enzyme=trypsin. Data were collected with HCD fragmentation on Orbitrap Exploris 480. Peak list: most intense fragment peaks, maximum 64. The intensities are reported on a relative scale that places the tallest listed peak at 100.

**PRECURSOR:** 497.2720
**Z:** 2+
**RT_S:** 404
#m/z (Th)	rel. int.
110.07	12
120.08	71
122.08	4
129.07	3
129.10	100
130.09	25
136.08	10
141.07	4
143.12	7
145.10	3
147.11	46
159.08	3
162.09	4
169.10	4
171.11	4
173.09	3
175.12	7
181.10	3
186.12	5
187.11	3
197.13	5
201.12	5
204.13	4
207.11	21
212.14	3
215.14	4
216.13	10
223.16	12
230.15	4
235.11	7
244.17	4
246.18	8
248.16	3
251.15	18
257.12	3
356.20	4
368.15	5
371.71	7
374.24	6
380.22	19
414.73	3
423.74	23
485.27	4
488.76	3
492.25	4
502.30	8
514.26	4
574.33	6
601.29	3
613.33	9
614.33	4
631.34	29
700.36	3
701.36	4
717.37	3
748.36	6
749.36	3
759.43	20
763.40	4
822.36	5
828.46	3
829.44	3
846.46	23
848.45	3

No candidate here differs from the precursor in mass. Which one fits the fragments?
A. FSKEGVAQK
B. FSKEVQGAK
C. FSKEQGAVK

C (FSKEQGAVK).

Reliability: 0.99
Identified fragments: y1-18 129.10, imm. F 120.08, y1 147.11, y6 631.34, y1-17 130.09, y8^2 423.74, y8 846.46, a2 207.11, y7 759.43, y7^2 380.22, int(SK) 216.13, y6-18 613.33, y2 246.18, y5 502.30, int(AV-28) 143.12, b2 235.11, y7-17^2 371.71, y4 374.24, b7 748.36, int(QGAV) 356.20, b4 492.25, int(AV) 171.11, y5-17 485.27, parent-17^2 488.76, y8-18 828.46, int(GA) 129.07, y8-18^2 414.73, int(QGA) 257.12